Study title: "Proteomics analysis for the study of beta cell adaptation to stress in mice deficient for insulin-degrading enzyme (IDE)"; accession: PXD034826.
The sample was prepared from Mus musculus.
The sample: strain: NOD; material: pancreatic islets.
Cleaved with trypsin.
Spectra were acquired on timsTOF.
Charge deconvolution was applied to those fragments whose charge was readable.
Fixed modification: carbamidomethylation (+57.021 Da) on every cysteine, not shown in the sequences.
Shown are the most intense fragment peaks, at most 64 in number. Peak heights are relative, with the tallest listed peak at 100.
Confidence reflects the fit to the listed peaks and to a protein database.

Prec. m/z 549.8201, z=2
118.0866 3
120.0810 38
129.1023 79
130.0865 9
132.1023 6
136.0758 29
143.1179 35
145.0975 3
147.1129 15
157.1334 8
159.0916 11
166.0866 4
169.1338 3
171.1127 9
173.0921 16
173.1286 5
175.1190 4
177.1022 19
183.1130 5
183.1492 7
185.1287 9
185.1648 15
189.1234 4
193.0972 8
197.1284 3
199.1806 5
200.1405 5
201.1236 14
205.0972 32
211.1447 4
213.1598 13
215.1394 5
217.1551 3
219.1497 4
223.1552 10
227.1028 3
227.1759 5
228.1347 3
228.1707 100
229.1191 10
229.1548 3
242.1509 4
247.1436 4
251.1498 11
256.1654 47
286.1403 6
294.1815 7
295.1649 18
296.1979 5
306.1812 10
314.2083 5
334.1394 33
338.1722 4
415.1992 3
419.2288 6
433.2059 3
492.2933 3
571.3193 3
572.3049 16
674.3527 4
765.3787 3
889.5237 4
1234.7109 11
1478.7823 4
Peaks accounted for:
- 147.11: y1
- 294.18: y2
- 251.15: b2
- 492.29: b4
- 129.10: y1-H2O
- 130.09: y1-NH3
- 223.16: a2
- 120.08: imm. F
Call: HLQILAEFK, fairly confident
PTMs: none | Share of listed intensity explained: 22% | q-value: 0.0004 | Order taken from the database: H1-L2, Q3-I4, L5-E7